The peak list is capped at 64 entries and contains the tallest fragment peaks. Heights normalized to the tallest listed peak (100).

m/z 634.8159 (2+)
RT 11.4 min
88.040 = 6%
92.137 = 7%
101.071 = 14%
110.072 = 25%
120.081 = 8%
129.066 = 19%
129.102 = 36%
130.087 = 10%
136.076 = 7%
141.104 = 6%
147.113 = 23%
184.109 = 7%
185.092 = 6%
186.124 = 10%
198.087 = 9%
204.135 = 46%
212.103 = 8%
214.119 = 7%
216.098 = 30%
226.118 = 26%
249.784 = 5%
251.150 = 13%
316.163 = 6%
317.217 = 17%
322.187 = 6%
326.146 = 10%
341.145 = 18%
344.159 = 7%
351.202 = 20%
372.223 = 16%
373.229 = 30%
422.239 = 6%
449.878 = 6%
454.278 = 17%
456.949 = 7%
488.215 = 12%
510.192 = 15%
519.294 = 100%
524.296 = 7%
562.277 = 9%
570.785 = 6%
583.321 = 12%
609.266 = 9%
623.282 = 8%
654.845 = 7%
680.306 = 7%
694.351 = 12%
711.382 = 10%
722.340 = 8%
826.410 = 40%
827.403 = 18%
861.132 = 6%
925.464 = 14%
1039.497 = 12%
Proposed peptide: GATNVDQEHIGK
Confidence in the match: very strong
Close rivals: -
Mods: none | Molecular formula: C52H85N17O20 | Bond coverage: 9 of 11 | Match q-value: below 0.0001
Fragment annotation: [(204.135, "y2"), (826.410, "y7"), (129.102, "y1-H2O"), (110.072, "imm(H)"), (147.113, "y1"), (129.066, "b2"), (317.217, "y3"), (454.278, "y4"), (510.192, "internal DQEH"), (101.071, "a2"), (925.464, "y8"), (583.321, "y5"), (694.351, "y6-NH3"), (186.124, "y2-H2O"), (326.146, "b4-H2O"), (711.382, "y6"), (130.087, "y1-NH3"), (562.277, "y10-NH3^2"), (212.103, "b3-H2O"), (344.159, "b4"), (570.785, "y10^2"), (88.040, "imm(D)"), (316.163, "a4")]

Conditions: The proteins had been digested by trypsin. The peptide ions were fragmented by HCD.